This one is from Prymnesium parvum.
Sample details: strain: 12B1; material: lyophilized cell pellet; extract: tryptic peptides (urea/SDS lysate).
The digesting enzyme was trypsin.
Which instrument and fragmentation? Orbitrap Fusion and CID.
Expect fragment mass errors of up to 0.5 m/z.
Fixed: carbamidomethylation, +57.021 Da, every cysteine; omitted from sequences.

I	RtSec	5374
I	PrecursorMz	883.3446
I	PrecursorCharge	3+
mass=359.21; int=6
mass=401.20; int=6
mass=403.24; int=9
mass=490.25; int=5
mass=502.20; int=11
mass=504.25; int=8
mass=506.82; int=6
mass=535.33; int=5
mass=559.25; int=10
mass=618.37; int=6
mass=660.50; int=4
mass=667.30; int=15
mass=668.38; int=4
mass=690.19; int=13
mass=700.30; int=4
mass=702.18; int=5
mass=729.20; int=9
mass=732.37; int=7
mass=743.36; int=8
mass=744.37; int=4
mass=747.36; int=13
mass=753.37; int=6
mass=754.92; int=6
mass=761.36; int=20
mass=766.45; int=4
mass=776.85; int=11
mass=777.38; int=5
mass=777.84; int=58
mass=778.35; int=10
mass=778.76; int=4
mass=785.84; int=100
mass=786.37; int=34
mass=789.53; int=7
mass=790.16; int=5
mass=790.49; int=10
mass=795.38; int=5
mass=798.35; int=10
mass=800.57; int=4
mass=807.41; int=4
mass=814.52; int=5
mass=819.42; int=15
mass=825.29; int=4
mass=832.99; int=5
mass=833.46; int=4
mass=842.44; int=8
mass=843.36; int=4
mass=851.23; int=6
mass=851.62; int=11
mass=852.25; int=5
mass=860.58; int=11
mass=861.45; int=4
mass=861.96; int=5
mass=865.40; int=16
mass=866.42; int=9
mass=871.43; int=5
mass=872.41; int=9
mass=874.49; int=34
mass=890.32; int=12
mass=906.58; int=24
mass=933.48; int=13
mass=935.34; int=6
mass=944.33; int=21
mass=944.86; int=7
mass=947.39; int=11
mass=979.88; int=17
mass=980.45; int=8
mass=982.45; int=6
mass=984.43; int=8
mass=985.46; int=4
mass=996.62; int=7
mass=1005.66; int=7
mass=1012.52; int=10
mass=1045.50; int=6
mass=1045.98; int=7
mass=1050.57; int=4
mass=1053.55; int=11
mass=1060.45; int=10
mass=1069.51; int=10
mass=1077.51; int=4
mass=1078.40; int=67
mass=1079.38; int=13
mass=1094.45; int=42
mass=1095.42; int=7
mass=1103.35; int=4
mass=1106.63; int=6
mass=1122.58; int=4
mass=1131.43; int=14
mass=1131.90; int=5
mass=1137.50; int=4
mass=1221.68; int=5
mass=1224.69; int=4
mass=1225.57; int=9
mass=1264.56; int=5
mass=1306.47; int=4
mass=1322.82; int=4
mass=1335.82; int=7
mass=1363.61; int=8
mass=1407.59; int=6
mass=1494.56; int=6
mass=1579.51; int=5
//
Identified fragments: [(504.25, "y4+"), (667.30, "y5+ +Y"), (1012.52, "y8+ +PTM(ox)"), (1069.51, "y9+ +G"), (785.84, "y13++"), (851.62, "y14++ +M"), (944.33, "y16++ +EG"), (979.88, "y17++ +A"), (1045.50, "y18++ +M"), (1131.43, "y20++ +GD"), (559.25, "b6+"), (690.19, "b7+ +M"), (761.36, "b8+ +A"), (890.32, "b9+ +E"), (947.39, "b10+ +G"), (1078.40, "b11+ +M"), (1579.51, "b15+"), (790.49, "b15++"), (776.85, "y13-H2O++"), (743.36, "b8-H2O+"), (872.41, "b9-H2O+"), (1060.45, "b11-H2O+"), (359.21, "a4+"), (668.38, "y5+ M+1"), (744.37, "b8-H2O+ M+1"), (1079.38, "b11+ M+1")]
Proposed peptides:
1) ASPMGDMAEGMPDCEGPTM(ox)YDLEK [almost certain]
Formula: C107H166N26O42S5; Calculated mass: 2647.0256 Da; Matched intensity: 40%; Taxon: Prymnesium parvum